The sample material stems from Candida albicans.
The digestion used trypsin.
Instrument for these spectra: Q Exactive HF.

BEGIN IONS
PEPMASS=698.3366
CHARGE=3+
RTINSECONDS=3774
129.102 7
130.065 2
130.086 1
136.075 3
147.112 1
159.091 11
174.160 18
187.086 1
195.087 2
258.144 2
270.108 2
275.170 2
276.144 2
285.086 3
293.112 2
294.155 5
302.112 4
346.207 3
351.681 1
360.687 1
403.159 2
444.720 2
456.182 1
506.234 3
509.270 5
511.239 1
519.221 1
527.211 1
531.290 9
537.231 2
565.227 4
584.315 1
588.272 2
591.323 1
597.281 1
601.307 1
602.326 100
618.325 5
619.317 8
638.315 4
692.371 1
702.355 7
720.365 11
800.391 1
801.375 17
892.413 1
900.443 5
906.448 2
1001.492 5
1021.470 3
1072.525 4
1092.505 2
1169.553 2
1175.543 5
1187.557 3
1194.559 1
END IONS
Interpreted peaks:
mz,ion
147.112,y(1) +K
275.170,y(2) +Q
346.207,y(3) +A
509.270,y(4) +Y
638.315,y(5) +E
801.375,y(6) +Y
900.443,y(7) +V
1001.492,y(8) +T
1072.525,y(9) +A
1187.557,y(10) +D
195.087,b(2) +HG
294.155,b(3) +V
506.234,b(5) +PD
619.317,b(6) +L
720.365,b(7) +T
360.687,b(7)²⁺
906.448,b(8) +W
1021.470,b(9) +D
511.239,b(9)²⁺
1092.505,b(10) +A
597.281,b(11)²⁺ +T
129.102,y(1)-H2O
130.086,y(1)-NH3
258.144,y(2)-NH3
1169.553,y(10)-H2O
276.144,b(3)-H2O
601.307,b(6)-H2O
702.355,b(7)-H2O
351.681,b(7)-H2O²⁺
444.720,b(8)-H2O²⁺
1175.543,b(11)-H2O
588.272,b(11)-H2O²⁺
591.323,a(6)
692.371,a(7)
293.112,int. YE
302.112,int. WD
403.159,int. TWD
527.211,int. YEYA
136.075,imm. Y
159.091,imm. W
Likeliest peptide: HGVPDLTWDATVYEYAQK (99%)
Modified residues: none | Calculated monoisotopic mass: 2091.9902 Da | Intensity explained: 49% | Bonds covered: 15 of 17 | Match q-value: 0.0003 | Protein: Secreted protein RBT4 (RBT4, Q5AB48) | Position in protein: 226-243 | Protein's organism: Candida albicans | Order not shown by the fragments: H1-G2, P4-D5